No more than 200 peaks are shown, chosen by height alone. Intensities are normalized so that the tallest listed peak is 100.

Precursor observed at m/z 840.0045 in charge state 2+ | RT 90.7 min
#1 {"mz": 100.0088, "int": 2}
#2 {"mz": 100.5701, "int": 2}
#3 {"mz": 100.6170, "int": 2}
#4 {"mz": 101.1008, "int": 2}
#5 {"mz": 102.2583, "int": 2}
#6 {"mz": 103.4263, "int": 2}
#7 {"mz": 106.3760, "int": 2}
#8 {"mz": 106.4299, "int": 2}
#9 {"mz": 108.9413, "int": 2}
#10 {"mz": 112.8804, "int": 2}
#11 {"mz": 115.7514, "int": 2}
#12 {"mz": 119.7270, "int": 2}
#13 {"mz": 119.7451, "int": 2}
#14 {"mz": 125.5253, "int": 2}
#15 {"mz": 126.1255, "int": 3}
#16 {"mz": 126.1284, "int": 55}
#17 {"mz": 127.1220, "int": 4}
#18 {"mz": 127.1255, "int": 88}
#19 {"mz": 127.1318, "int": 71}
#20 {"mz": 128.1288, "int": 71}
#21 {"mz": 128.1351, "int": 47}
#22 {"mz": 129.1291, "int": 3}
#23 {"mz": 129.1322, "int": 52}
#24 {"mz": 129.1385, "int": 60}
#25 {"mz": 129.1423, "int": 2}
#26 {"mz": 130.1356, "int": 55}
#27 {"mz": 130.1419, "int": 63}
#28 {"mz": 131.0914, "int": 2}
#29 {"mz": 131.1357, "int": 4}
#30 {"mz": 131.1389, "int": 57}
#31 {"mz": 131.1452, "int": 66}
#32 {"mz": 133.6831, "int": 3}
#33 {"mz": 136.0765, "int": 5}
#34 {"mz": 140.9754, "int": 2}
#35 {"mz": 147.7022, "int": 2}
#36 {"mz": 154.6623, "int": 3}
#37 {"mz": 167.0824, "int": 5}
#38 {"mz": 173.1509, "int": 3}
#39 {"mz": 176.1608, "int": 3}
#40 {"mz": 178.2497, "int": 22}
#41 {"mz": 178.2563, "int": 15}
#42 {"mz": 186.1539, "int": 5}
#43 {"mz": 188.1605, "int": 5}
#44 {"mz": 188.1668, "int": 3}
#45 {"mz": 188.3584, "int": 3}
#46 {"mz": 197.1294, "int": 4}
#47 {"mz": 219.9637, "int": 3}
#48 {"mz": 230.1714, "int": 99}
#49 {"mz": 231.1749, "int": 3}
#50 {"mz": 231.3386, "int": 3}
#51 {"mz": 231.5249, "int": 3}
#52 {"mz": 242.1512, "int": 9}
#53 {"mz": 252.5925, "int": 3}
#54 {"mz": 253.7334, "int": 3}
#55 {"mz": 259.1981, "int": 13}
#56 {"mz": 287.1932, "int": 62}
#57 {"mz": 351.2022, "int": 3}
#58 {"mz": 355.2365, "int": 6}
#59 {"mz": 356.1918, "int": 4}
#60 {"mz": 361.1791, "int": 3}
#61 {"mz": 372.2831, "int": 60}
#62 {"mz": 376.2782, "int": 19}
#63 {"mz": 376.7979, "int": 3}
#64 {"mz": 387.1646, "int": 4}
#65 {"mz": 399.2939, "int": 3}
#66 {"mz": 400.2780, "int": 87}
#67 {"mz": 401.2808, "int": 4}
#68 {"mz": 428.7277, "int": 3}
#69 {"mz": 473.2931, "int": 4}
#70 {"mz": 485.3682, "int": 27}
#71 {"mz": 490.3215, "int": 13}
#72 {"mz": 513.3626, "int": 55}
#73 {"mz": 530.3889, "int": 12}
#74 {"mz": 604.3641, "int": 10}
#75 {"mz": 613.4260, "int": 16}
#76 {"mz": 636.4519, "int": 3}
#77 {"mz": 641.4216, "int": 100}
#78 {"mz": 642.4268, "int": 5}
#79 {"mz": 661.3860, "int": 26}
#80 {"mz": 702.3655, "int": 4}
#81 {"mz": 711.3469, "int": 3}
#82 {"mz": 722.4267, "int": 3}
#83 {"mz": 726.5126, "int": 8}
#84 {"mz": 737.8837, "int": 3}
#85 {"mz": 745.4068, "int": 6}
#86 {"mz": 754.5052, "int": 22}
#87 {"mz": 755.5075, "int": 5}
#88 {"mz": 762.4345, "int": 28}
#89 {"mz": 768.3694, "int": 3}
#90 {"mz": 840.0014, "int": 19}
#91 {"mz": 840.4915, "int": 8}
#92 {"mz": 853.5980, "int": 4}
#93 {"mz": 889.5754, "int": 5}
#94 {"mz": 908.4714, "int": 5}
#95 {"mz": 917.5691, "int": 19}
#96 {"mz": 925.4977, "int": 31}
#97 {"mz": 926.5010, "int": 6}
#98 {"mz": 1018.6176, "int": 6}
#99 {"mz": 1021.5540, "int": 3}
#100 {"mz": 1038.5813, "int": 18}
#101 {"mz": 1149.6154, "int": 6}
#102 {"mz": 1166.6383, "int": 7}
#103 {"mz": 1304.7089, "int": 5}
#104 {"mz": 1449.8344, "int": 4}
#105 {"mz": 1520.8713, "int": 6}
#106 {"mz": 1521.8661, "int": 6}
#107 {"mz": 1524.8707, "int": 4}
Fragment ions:
| m/z | ion |
|---|---|
| 376.2782 | y1 +K[TMT6plex] |
| 490.3215 | y2 +N |
| 604.3641 | y3 +N |
| 661.3860 | y4 +G |
| 762.4345 | y5 +T |
| 925.4977 | y6 +Y |
| 1038.5813 | y7 +I |
| 1166.6383 | y8 +Q |
| 287.1932 | b1 +[TMT6plex]-G |
| 400.2780 | b2 +L |
| 513.3626 | b3 +I |
| 641.4216 | b4 +Q |
| 754.5052 | b5 +I |
| 917.5691 | b6 +Y |
| 1018.6176 | b7 +T |
| 473.2931 | y2-NH3 |
| 745.4068 | y5-NH3 |
| 908.4714 | y6-NH3 |
| 1021.5540 | y7-NH3 |
| 1149.6154 | y8-NH3 |
| 259.1981 | a1 |
| 372.2831 | a2 |
| 485.3682 | a3 |
| 613.4260 | a4 |
| 726.5126 | a5 |
| 889.5754 | a6 |
| 840.0014 | prec²⁺ |
| 242.1512 | internal-IQ |
| 355.2365 | internal-LIQ |
| 387.1646 | internal-TGNN |
| 136.0765 | imm Y |
| 230.1714 | whole tag |
| 126.1255 | reporter |
| 126.1284 | reporter |
| 127.1220 | reporter |
| 127.1255 | reporter |
| 127.1318 | reporter |
| 128.1288 | reporter |
| 128.1351 | reporter |
| 129.1291 | reporter |
| 129.1322 | reporter |
| 129.1385 | reporter |
| 129.1423 | reporter |
| 130.1356 | reporter |
| 130.1419 | reporter |
| 131.1357 | reporter |
| 131.1389 | reporter |
| 131.1452 | reporter |
| 231.1749 | whole tag isotope |
| 401.2808 | b2 isotope |
| 642.4268 | b4 isotope |
| 755.5075 | b5 isotope |
| 926.5010 | y6 isotope |
Peptide: [TMT6plex]-GLIQIYTGNNK[TMT6plex] (0.99)
PTMs: a TMT 6/10/11-plex tag on the N-terminus and a TMT 6/10/11-plex tag on K11 | Precursor error: +7.4 ppm | Intensity explained: 88% | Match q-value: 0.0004 | Protein: Cob(I)alamin adenosyltransferase (Dhaf_3008, B8FYV8) | Location: 7-17 | Organism: Desulfitobacterium hafniense | Neutral mass: 1677.994 Da

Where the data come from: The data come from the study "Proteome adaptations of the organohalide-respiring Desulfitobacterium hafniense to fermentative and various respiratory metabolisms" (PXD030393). Taxon: Desulfitobacterium hafniense DCB-2. The sample: strain: DCB-2; material: cells; extract: OFF-Gel peptide fraction; fraction: 12. Proteins were cut into peptides with trypsin. The spectra come from Orbitrap Fusion Lumos, and fragmentation was by HCD.